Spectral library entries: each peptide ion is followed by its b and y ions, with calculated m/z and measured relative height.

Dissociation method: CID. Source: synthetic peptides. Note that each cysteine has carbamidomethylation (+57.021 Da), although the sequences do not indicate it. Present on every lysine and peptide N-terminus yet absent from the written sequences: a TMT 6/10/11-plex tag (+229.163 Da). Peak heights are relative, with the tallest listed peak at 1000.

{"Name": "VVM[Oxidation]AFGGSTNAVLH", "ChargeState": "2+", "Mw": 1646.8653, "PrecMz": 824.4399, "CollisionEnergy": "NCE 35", "ions": [[269.1608, 235, "y2"], [329.2386, 294, "b1"], [368.2292, 59, "y3"], [428.3070, 118, "b2"], [575.3424, 59, "b3"], [646.3796, 176, "b4"], [793.4479, 588, "b5"], [850.4694, 118, "b6"], [855.4319, 118, "y9"], [907.4909, 176, "b7"], [994.5229, 118, "b8"], [1002.5003, 59, "y10"], [1073.5375, 59, "y11"], [1095.5706, 59, "b9"], [1209.6135, 118, "b10"], [1280.6506, 235, "b11"], [1319.6412, 118, "y13"], [1379.7190, 883, "b12"], [1492.8031, 1000, "b13"]]}

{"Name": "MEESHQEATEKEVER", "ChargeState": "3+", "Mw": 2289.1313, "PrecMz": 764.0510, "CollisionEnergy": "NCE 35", "ions": [[304.1616, 20, "y2"], [361.2107, 60, "b1"], [403.2299, 140, "y3"], [422.1971, 30, "b5++"], [445.2689, 280, "y5++"], [486.2263, 150, "b6++"], [490.2533, 140, "b2"], [509.7902, 30, "y6++"], [532.2725, 40, "y4"], [550.7476, 220, "b7++"], [560.3140, 60, "y7++"], [586.2662, 100, "b8++"], [595.8326, 410, "y8++"], [619.2959, 290, "b3"], [636.7900, 40, "b9++"], [660.3538, 100, "y9++"], [701.3113, 50, "b10++"], [706.3279, 230, "b4"], [724.3831, 100, "y10++"], [792.9126, 90, "y11++"], [836.4286, 430, "y12++"], [843.3868, 160, "b5"], [879.9402, 160, "b11++"], [889.5305, 60, "y5"], [900.9499, 140, "y13++"], [944.4615, 330, "b12++"], [965.4712, 180, "y14++"], [971.4454, 70, "b6"], [993.9958, 110, "b13++"], [1018.5731, 50, "y6"], [1058.5171, 1000, "b14++"], [1100.4880, 160, "b7"], [1119.6207, 60, "y7"], [1171.5251, 30, "b8"], [1190.6578, 60, "y8"], [1319.7004, 60, "y9"], [1401.6154, 60, "b10"], [1447.7590, 10, "y10"]]}

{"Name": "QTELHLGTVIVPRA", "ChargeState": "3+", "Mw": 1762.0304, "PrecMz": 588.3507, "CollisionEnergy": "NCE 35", "ions": [[343.2088, 60, "y3"], [358.2288, 60, "b1"], [406.7531, 30, "y8++"], [419.7346, 1000, "b5++"], [442.2773, 120, "y4"], [459.2765, 70, "b2"], [463.2951, 20, "y9++"], [476.2767, 480, "b6++"], [504.7874, 150, "b7++"], [531.8246, 100, "y10++"], [555.3613, 560, "y5"], [604.8455, 60, "b9++"], [652.8879, 10, "y12++"], [654.4297, 140, "y6"], [661.3875, 150, "b10++"], [701.4031, 300, "b4"], [703.4117, 50, "y13++"], [710.9217, 110, "b11++"], [755.4774, 120, "y7"], [759.4481, 20, "b12++"], [812.4988, 470, "y8"], [838.4620, 90, "b5"], [925.5829, 200, "y9"]]}

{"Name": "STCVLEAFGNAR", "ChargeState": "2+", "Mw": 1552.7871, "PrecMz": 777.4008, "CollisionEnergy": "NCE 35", "ions": [[246.1561, 20, "y2"], [317.2022, 140, "b1"], [318.1666, 10, "y6++"], [360.1990, 20, "y3"], [417.2205, 140, "y4"], [418.2499, 100, "b2"], [564.2889, 190, "y5"], [578.2806, 310, "b3"], [619.3033, 10, "y11++"], [635.3260, 1000, "y6"], [677.3490, 490, "b4"], [764.3686, 280, "y7"], [790.4330, 380, "b5"], [877.4526, 450, "y8"], [919.4756, 990, "b6"], [976.5211, 190, "y9"], [990.5128, 530, "b7"], [1136.5518, 260, "y10"], [1137.5812, 360, "b8"], [1194.6027, 100, "b9"], [1237.5994, 300, "y11"], [1308.6455, 130, "b10"], [1379.6826, 180, "b11"]]}

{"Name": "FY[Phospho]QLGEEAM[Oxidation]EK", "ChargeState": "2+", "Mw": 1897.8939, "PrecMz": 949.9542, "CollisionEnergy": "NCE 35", "ions": [[376.2757, 20, "y1"], [377.2386, 10, "b1"], [505.3183, 10, "y2"], [620.2683, 10, "b2"], [723.3909, 10, "y4"], [748.3268, 20, "b3"], [852.4334, 20, "y5"], [861.4109, 30, "b4"], [918.4324, 1000, "b5"], [1038.4974, 20, "y7"], [1047.4750, 30, "b6"], [1176.5176, 30, "b7"], [1247.5547, 20, "b8"], [1523.6327, 10, "b10"]]}

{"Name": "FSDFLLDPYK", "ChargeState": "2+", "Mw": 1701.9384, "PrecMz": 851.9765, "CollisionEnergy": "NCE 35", "ions": [[376.2757, 170, "y1"], [377.2386, 50, "b1"], [464.2707, 10, "b2"], [489.2971, 20, "y6++"], [539.3391, 20, "y2"], [579.2976, 210, "b3"], [620.3448, 10, "y8++"], [636.3918, 1000, "y3"], [663.8608, 20, "y9++"], [726.3660, 50, "b4"], [751.4188, 80, "y4"], [839.4501, 110, "b5"], [864.5028, 20, "y5"], [952.5341, 90, "b6"], [977.5869, 30, "y6"], [1067.5610, 940, "b7"], [1124.6553, 110, "y7"], [1326.7142, 30, "y9"], [1327.6771, 60, "b9"]]}

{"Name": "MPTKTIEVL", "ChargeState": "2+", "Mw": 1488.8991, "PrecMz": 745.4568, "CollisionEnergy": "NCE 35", "ions": [[360.2129, 20, "y3"], [361.2107, 150, "b1"], [458.7881, 30, "b4++"], [509.3120, 120, "b5++"], [565.3552, 200, "y8++"], [630.3753, 1000, "b7++"], [679.9095, 600, "b8++"], [931.6025, 20, "y6"], [1017.6167, 10, "b5"], [1129.7030, 440, "y8"], [1130.7008, 40, "b6"], [1259.7434, 10, "b7"]]}

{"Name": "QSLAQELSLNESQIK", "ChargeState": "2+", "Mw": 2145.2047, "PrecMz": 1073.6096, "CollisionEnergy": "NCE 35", "ions": [[358.2288, 180, "b1"], [376.2757, 310, "y1"], [445.2608, 270, "b2"], [489.3598, 230, "y2"], [530.8137, 120, "y7++"], [558.3448, 370, "b3"], [617.4184, 120, "y3"], [629.3820, 450, "b4"], [630.8717, 90, "y9++"], [704.4504, 460, "y4"], [757.4406, 520, "b5"], [833.4930, 210, "y5"], [886.4832, 950, "b6"], [947.5359, 600, "y6"], [999.5672, 680, "b7"], [1060.6200, 100, "y7"], [1086.5992, 370, "b8"], [1147.6520, 1000, "y8"], [1199.6833, 150, "b9"], [1260.7361, 690, "y9"], [1313.7262, 210, "b10"], [1389.7787, 430, "y10"], [1442.7688, 290, "b11"], [1517.8373, 280, "y11"], [1529.8009, 100, "b12"], [1588.8744, 380, "y12"], [1657.8595, 180, "b13"], [1701.9584, 110, "y13"], [1770.9435, 270, "b14"], [1788.9905, 230, "y14"]]}